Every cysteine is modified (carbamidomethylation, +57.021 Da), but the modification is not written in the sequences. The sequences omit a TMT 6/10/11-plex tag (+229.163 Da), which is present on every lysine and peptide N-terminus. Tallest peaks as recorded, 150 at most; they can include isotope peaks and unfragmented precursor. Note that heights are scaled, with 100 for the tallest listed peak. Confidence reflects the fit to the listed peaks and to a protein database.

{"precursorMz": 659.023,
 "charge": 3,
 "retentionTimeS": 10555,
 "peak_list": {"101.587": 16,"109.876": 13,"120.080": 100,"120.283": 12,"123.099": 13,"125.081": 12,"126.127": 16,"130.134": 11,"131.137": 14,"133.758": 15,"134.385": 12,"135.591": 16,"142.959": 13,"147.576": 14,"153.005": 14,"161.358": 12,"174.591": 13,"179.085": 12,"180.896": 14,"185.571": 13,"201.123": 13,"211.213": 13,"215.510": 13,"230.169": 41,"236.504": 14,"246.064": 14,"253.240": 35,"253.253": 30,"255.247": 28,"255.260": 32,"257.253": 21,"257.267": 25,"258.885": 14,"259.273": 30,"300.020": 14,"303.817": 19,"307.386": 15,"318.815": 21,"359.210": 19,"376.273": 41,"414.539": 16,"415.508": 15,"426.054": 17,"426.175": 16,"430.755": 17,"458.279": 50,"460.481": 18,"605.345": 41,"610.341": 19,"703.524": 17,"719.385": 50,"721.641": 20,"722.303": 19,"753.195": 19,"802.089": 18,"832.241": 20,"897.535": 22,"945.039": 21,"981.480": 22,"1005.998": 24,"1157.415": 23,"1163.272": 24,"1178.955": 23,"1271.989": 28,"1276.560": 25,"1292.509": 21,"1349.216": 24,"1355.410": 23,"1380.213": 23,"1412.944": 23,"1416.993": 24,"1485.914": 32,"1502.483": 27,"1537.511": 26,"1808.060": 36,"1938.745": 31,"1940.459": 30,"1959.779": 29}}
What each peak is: y1 +K (376.273) | b1 +E (359.210) | b2 +V (458.279) | b3 +F (605.345) | b4 +N (719.385) | b6 +FD (981.480) | F immonium (120.080) | intact tag (230.169) | tag reporter (126.127) | tag reporter (130.134) | tag reporter (131.137)
Candidate peptides:
1. EVFNFDFSGDLVK: 99%
PTMs: only the fixed ones | Calculated monoisotopic mass: 1974.0504 Da | Matched intensity: 23% | Bonds covered: 6 of 12 | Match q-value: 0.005 | From protein: Small ribosomal subunit protein uS15m (MGAL_10B069876, A0A8B6ESK3) | Residues: 73-85 | Stretches of unproven order: F5-D6, F7-V12

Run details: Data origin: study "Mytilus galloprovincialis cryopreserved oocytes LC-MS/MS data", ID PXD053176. The material is from Mytilus galloprovincialis. Conditions of this sample: material: oocytes; multiplexed conditions: seawater control, DMSO 1.5 M, ethylene glycol 1.5 M, each cryoprotectant with flash freezing or monitored slow freezing; fraction: 5. Proteins were subjected to digestion with trypsin. Instrument = LTQ Orbitrap Elite.